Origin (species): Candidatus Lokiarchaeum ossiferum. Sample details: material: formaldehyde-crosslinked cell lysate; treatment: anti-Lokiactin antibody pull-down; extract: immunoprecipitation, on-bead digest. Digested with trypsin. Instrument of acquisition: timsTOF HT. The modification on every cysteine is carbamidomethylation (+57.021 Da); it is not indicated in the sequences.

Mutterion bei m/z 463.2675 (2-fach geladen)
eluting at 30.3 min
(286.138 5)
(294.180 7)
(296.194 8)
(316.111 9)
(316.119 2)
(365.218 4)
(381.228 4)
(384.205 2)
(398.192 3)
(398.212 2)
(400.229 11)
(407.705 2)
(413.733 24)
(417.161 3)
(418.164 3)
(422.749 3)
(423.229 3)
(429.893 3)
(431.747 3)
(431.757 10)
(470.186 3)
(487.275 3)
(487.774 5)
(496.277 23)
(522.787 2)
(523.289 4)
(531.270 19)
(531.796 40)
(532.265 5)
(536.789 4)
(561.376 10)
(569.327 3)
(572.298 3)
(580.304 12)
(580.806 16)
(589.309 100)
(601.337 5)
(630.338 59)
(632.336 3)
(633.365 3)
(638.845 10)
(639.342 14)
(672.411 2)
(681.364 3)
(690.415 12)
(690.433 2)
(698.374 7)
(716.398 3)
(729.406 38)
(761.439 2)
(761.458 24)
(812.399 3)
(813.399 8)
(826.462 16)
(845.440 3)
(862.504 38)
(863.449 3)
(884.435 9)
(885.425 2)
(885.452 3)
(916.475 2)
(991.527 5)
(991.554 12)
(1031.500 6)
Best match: VPVVMPQR
Probability correct: 0.99
Modified residues: none
Formula: C41H72N12O10S
Bonds covered: 5 of 7
Protein: L-lysine 2,3-aminomutase (NEF87_002590, A0ABY6HS13)
Organism: Candidatus Lokiarchaeum
Neutral mass: 924.520 Da
Residues the ladder does not order: P6-R8
Labelled peaks: 630.338 = y(5) | 729.406 = y(6) | 413.733 = y(7)^2 | 531.270 = y(4) | 826.462 = y(7) | 400.229 = y(3) | 296.194 = b(3)